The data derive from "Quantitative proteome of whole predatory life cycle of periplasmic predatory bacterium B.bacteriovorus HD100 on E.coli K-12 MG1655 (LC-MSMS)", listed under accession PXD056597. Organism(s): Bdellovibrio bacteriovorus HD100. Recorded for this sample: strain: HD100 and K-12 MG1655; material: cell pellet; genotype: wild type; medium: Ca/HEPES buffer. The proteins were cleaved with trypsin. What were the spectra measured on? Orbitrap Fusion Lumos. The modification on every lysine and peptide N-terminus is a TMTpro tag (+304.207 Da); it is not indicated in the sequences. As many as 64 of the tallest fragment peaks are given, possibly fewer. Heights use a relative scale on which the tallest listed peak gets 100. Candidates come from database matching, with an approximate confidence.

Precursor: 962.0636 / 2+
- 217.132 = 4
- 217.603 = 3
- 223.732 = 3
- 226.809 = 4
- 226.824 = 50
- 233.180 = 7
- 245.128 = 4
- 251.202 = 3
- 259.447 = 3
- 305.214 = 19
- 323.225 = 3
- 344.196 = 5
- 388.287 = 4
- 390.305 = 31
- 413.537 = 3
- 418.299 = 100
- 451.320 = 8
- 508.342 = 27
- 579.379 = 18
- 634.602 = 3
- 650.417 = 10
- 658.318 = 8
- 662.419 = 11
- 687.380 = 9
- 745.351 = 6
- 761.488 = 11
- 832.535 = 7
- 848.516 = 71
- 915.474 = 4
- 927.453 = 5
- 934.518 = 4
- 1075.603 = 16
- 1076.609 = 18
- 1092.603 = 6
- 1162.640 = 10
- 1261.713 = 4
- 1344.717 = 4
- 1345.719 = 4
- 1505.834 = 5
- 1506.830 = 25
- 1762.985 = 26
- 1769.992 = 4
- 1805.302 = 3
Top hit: LPFVAQDPTAAGK (99%)
Modifications: only the fixed ones | Chemical formula: C76[13C]14H145N17[15N]4O24 | Calculated mass: 1922.1122 Da | Precursor error: +0.2 ppm | Cleavages seen: 8 of 12 | From protein: Uncharacterized protein (Bd2744, Q6MJM8) | Protein's organism: Bdellovibrio bacteriovorus | Measured neutral mass: 1922.113 Da | Residues the ladder does not order: P2-F3, A5-D7, P8-T9
Peaks accounted for:
- 217.132 = 4 = internal PF-CO
- 217.603 = 3 = unassigned
- 223.732 = 3 = unassigned
- 226.809 = 4 = unassigned
- 226.824 = 50 = unassigned
- 233.180 = 7 = unassigned
- 245.128 = 4 = internal PF
- 251.202 = 3 = unassigned
- 259.447 = 3 = unassigned
- 305.214 = 19 = tag ion
- 323.225 = 3 = unassigned
- 344.196 = 5 = internal PFV
- 388.287 = 4 = unassigned
- 390.305 = 31 = a1+
- 413.537 = 3 = unassigned
- 418.299 = 100 = b1+
- 451.320 = 8 = y1+
- 508.342 = 27 = y2+
- 579.379 = 18 = y3+
- 634.602 = 3 = unassigned
- 650.417 = 10 = y4+
- 658.318 = 8 = internal PFVAQD
- 662.419 = 11 = b3+
- 687.380 = 9 = unassigned
- 745.351 = 6 = unassigned
- 761.488 = 11 = b4+
- 832.535 = 7 = unassigned
- 848.516 = 71 = y6+
- 915.474 = 4 = unassigned
- 927.453 = 5 = unassigned
- 934.518 = 4 = unassigned
- 1075.603 = 16 = b7+
- 1076.609 = 18 = b7+ 13C
- 1092.603 = 6 = unassigned
- 1162.640 = 10 = y9+
- 1261.713 = 4 = y10+
- 1344.717 = 4 = unassigned
- 1345.719 = 4 = unassigned
- 1505.834 = 5 = y12+
- 1506.830 = 25 = unassigned
- 1762.985 = 26 = unassigned
- 1769.992 = 4 = unassigned
- 1805.302 = 3 = unassigned